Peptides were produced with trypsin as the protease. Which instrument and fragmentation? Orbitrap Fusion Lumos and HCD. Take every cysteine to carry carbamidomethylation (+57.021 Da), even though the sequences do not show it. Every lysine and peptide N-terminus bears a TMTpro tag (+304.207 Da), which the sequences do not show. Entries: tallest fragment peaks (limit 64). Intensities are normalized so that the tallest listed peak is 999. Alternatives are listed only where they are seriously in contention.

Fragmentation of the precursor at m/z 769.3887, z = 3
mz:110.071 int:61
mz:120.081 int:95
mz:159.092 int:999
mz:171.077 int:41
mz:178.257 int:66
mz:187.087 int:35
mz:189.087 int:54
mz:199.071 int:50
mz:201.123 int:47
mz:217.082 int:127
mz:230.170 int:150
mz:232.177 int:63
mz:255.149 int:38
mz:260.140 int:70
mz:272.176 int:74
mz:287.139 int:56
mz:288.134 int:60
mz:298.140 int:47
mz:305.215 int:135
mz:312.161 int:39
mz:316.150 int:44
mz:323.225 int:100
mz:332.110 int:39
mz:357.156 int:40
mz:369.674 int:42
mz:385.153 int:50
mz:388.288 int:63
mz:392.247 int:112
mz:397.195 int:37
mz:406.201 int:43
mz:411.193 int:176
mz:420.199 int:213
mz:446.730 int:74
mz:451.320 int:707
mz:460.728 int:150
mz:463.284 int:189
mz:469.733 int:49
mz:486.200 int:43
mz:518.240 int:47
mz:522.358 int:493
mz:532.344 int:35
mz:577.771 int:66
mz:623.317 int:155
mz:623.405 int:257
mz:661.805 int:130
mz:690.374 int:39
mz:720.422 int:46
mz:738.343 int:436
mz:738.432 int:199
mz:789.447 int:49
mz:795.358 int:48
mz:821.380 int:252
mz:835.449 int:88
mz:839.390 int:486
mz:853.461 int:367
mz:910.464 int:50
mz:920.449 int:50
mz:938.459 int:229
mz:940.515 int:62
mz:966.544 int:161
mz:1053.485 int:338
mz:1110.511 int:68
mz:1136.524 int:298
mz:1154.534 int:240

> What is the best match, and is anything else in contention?
SACDTVDTWLDDTAK
Confidence: 99%

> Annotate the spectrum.
  159.092 imm W
  451.320 y1
  522.358 y2
  839.390 b5
  738.343 b4
  853.461 y5
  1053.485 b7
  1136.524 b8-18
  623.405 y3
  821.380 b5-18
  1154.534 b8
  938.459 b6
  738.432 y4
  463.284 b2
  966.544 y6
  623.317 b3
  305.215 whole tag
  217.082 int(DT)
  392.247 b1
  835.449 y5-18
  260.140 int(TW-28)
  288.134 int(TW)
  189.087 int(DT-28)
  910.464 a6
  920.449 b6-18
  199.071 int(DT-18)
  201.123 int(TV)
  298.140 int(DTV-18)
  720.422 y4-18
  316.150 int(DTV)
  332.110 int(DDT)

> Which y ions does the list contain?
y1, y2, y3, y4, y5 and y6.